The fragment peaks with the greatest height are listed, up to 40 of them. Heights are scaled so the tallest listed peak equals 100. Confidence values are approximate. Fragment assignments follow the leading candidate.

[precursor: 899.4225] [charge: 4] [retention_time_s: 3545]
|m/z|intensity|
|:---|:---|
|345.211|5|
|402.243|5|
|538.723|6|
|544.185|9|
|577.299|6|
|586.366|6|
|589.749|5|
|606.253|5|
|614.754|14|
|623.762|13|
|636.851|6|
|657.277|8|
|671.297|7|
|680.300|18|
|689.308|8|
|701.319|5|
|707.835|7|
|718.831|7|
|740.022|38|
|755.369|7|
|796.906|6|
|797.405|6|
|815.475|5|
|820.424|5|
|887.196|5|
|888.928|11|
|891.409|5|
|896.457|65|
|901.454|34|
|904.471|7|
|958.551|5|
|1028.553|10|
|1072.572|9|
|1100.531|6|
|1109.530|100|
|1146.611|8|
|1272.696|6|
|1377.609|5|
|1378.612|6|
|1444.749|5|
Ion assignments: 1109.53 = y21 2+, 740.02 = y21 3+, 680.30 = b14-H2O 2+, 623.76 = b13-H2O 2+, 689.31 = b14 2+, 577.30 = y5, 538.72 = b11 2+, 1100.53 = y21-H2O 2+, 1378.61 = b14 isotope, 820.42 = y7, 1377.61 = b14
Suggested sequence: GTFGGHDGAFETSLPGTANPTDLLDSTDKDMLDAK
Reliability: 60%
Next best: something else (confidence 40%)
Precursor neutral mass: 3593.661 Da

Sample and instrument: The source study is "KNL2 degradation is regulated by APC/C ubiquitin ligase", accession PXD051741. Origin (species): Arabidopsis thaliana. The sample: extract: IgG bead affinity purification, in-gel tryptic digest. The enzyme used for digestion was trypsin. For these measurements the instrument was maXis.